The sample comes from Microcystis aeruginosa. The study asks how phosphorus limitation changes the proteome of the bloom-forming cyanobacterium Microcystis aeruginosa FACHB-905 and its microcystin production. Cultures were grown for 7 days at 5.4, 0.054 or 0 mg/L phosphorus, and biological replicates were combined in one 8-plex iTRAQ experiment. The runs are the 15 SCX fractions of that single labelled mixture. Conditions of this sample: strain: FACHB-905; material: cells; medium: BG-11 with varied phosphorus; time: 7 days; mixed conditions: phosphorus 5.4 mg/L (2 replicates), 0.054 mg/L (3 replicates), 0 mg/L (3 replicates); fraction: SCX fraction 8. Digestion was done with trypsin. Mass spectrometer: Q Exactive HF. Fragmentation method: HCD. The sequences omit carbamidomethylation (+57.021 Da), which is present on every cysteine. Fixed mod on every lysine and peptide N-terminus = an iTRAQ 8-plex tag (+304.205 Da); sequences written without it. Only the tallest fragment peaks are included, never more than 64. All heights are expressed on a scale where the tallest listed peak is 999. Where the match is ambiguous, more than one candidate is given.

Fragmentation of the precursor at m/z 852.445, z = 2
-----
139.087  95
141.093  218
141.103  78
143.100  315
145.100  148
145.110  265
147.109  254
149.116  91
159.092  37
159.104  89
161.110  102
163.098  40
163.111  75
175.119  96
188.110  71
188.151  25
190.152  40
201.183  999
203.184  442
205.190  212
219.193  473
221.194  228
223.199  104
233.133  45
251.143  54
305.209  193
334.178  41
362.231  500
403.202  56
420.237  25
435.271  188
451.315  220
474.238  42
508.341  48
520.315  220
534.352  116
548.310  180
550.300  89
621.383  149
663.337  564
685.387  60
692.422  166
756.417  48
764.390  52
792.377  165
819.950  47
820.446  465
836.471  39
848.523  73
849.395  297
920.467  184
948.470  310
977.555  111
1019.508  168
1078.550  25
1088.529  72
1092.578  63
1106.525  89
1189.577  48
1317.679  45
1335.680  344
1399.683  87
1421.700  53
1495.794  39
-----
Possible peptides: {"GWDEGVASM(+15.99)K": "99%"}
PTMs: oxidation on M9
Chemical formula: C60[13C]14H118N18[15N]2O23S
Cleavages seen: 9 of 9
Species: Microcystis aeruginosa
Neutral mass: 1702.875 Da
Residues the ladder does not order: none
Fragment assignments: 159.09 (W immonium), 305.21 (tag ion), 362.23 (b1), 451.32 (y1), 520.32 (a2), 534.35 (y2-CH4SO), 548.31 (b2), 621.38 (y3-CH4SO), 663.34 (b3), 685.39 (y3), 692.42 (y4-CH4SO), 756.42 (y4), 792.38 (b4), 820.45 (precursor-CH4SO^2+), 849.40 (b5), 920.47 (a6), 948.47 (b6), 977.56 (y7-CH4SO), 1019.51 (b7), 1088.53 (b8-H2O), 1092.58 (y8-CH4SO), 1106.53 (b8), 1189.58 (b9-CH4SO)